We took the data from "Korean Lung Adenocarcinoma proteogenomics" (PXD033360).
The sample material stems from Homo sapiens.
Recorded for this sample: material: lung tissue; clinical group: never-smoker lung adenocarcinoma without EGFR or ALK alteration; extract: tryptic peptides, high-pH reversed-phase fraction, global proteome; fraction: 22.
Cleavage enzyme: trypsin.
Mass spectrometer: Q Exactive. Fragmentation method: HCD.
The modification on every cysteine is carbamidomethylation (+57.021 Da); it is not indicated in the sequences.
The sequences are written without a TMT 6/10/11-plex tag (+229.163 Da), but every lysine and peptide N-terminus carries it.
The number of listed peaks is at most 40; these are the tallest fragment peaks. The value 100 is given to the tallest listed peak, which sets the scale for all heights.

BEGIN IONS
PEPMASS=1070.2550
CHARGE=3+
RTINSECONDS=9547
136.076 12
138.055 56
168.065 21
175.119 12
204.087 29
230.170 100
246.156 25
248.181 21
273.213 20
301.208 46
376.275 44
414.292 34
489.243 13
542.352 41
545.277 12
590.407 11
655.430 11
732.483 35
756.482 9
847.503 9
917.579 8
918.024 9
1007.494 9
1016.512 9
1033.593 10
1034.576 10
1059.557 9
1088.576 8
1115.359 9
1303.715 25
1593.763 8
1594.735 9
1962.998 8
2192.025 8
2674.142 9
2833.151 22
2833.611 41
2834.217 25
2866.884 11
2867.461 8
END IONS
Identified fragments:
- 136.076: immonium Y
- 230.170: intact tag
- 273.213: a1
- 301.208: b1
- 376.275: y1
- 414.292: b2
- 542.352: b3
- 590.407: y3
- 655.430: b4
- 732.483: y5
- 756.482: b5
- 847.503: y6
- 918.024: y13 2+
- 1033.593: b7
- 1059.557: b15 2+
- 1088.576: y16 2+
- 1303.715: y10
Call: AIQLTYNPDESSKPN[Deamidated]MIDAATLK
Estimated confidence: probable
Calculated monoisotopic mass: 3207.7306 Da; Share of listed intensity explained: 53%; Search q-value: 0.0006; Organism: Homo sapiens; Measured neutral mass: 3207.743 Da; Order not shown by the fragments: Y6-N7, P8-E10, S11-K13, P14-N15, M16-I17, T21-L22